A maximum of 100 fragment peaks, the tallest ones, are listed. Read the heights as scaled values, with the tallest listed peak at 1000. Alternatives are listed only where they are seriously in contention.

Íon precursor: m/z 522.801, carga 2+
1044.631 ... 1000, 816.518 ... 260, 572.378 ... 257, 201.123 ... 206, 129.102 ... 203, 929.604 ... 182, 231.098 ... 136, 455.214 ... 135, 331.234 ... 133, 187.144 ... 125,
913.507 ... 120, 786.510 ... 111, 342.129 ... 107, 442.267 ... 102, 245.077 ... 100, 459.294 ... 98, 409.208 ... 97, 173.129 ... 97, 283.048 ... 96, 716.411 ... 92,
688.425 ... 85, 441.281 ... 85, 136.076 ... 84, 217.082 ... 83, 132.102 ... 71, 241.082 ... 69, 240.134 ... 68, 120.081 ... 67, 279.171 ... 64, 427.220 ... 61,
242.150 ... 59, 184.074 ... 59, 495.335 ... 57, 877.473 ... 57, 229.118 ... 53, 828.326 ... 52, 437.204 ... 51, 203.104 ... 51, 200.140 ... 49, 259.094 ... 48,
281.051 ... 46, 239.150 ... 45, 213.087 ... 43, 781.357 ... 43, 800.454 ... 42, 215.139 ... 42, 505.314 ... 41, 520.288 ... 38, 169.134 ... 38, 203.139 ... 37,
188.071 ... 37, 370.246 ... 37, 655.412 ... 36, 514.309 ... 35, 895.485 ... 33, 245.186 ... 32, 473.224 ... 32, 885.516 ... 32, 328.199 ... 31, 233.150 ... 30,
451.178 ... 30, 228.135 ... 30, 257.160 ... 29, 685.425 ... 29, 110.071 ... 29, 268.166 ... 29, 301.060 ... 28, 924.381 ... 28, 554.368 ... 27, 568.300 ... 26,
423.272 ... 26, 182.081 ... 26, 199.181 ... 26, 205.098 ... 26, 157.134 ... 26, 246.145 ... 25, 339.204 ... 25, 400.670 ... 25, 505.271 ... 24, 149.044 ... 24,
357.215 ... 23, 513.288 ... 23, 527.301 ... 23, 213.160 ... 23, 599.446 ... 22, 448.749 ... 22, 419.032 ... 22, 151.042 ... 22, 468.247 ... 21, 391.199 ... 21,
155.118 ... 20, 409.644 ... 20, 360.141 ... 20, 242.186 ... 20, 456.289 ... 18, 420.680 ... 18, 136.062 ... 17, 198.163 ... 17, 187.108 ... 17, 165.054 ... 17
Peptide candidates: {"EETIIQKAI": 0.99}
PTMs: none | Matched intensity: 25% | Bonds covered: 7 of 8 | Source protein: Golgi-specific brefeldin A-resistance guanine nucleotide exchange factor 1 (GBF1, Q92538) | Protein positions: 948-956 | Species: Homo sapiens | Measured neutral mass: 1043.587 Da | Order not fixed by the main ion series: none
Peaks accounted for:
- y1, 132.102
- y2, 203.139
- y3, 331.234
- y4, 459.294
- y5, 572.378
- y7, 786.510
- b2, 259.094
- b3, 360.141
- b4, 473.224
- b8, 913.507
- y4-H2O, 441.281
- y4-NH3, 442.267
- b2-H2O, 241.082
- b3-H2O, 342.129
- b4-H2O, 455.214
- b5-H2O, 568.300
- b8-H2O, 895.485
- a2, 231.098
- int QKA, 328.199
- int IQK, 370.246
Apparently also in the isolation window: DLKEKVSLL [z=2] - b2 229.118, y2 245.186, b3 357.215, y6 688.425, b7 800.454, y7 816.518, y8 929.604

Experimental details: Origin (species): Homo sapiens. Sample details: material: primary tumor tissue (colon); clinical group: colorectal signet ring cell carcinoma; extract: HLA class I peptides (W6/32 immunoprecipitation). Prep note: protease digestion skipped. What were the spectra measured on? Orbitrap Ascend.